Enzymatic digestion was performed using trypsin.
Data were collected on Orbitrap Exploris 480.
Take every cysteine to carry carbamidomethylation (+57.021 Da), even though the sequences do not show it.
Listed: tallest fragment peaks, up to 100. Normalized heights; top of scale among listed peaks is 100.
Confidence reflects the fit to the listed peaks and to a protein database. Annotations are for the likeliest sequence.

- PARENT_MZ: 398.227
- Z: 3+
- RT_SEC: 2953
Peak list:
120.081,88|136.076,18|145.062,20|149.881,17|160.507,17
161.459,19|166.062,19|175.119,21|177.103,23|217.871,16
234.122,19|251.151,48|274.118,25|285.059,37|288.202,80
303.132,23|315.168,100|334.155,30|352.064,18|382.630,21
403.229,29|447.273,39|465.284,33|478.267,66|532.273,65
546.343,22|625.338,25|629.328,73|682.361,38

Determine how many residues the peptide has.
It has 10 residues.

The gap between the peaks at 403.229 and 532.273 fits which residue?
Between the peaks lies a gap of 129.044, matching glutamate (E), for which the residue mass is 129.043.

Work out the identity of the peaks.
ion	m/z
y1 +R	175.119
y2 +L	288.202
y3 +D	403.229
y4 +E	532.273
y5 +P	629.328
y5++	315.168
b2 +IH	251.151
b4 +LT	465.284
b4-H2O	447.273
b5-H2O	546.343

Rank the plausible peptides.
IHLTVPEDLR, 0.99

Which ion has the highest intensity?
m/z 315.168 = y5++; the last 5 residues (PEDLR), charge 2+.

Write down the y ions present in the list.
y1, y2, y3, y4 and y5.

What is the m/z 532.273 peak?
The ion y4 accounts for m/z 532.273: the last 4 residues (EDLR), charge 1+.

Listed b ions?
b2 and b4.